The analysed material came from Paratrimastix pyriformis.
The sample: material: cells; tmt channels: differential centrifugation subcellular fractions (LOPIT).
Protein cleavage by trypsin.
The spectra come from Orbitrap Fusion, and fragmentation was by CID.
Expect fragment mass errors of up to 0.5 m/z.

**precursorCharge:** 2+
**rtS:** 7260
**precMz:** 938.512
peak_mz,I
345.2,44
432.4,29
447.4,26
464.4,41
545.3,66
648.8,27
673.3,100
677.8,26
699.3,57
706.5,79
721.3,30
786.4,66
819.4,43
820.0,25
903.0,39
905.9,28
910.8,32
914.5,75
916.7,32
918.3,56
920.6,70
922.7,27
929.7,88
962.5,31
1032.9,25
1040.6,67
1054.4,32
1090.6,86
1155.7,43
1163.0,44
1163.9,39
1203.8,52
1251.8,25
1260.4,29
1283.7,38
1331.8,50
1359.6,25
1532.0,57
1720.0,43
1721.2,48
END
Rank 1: (tmt)-DSLQIQQIQEAFAR (confident)
Mods: a TMT 6/10/11-plex tag on the N-terminus | Formula: C79[13C]4H135N22[15N]O26 | Calculated mass: 1875.0053 Da | Intensity explained: 50% | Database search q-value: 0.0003 | Source protein: Calponin-homology (CH) domain-containing protein (PAPYR_7456, A0ABQ8UIQ5) | Location: 66-79 | Species: Paratrimastix pyriformis | Residues the ladder does not order: Q7-I8, A11-R14
Peak labels:
464.4 → y4
721.3 → y6
962.5 → y8
1090.6 → y9
1203.8 → y10
1331.8 → y11
1532.0 → y13
345.2 → b1
432.4 → b2
545.3 → b3
673.3 → b4
786.4 → b5
914.5 → b6
1155.7 → b8
1283.7 → b9
447.4 → y4-NH3
929.7 → p-H2O²⁺